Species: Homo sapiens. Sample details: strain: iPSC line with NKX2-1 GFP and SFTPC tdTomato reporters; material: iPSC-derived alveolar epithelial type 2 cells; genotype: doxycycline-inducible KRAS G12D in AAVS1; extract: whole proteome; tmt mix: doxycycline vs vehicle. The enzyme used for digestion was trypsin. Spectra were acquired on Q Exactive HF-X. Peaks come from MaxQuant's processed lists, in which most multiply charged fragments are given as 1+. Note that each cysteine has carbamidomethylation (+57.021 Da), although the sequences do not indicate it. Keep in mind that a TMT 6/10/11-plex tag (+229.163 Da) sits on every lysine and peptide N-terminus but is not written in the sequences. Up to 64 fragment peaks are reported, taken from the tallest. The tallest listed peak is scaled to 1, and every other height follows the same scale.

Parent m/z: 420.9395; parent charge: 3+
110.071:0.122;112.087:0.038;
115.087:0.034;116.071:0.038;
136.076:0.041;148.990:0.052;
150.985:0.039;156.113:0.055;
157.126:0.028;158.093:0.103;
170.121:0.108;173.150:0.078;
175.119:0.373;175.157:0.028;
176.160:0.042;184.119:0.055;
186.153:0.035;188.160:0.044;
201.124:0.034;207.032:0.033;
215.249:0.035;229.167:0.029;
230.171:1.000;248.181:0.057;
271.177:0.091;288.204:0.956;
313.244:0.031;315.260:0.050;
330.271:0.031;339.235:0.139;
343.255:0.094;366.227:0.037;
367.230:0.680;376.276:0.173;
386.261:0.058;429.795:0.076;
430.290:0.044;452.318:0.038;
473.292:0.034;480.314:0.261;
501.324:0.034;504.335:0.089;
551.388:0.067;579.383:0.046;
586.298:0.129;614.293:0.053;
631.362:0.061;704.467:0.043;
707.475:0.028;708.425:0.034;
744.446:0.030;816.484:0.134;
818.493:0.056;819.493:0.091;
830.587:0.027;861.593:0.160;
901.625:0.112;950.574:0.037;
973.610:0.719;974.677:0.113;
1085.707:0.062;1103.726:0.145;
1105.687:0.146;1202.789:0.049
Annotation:
- y(1), 175.12
- y(2), 288.20
- b(1), 343.26
- b(2), 430.29
- b(3), 501.32
- b(4)^2, 429.80
- b(5), 973.61
- y(1)-NH3, 158.09
- y(2)-NH3, 271.18
- a(1), 315.26
- int. SAKD, 631.36
- R-NH3 immonium, 112.09
- cleaved tag, 230.17
Best hit: LSAKDLR
Reliability: 99%
Lower-ranked matches: nothing close
PTMs: only the fixed ones | Theoretical neutral mass: 1259.7967 Da | Precursor mass error: -0.0 ppm | Intensity explained: 47% | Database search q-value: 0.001 | Measured neutral mass: 1259.797 Da | Order taken from the database: none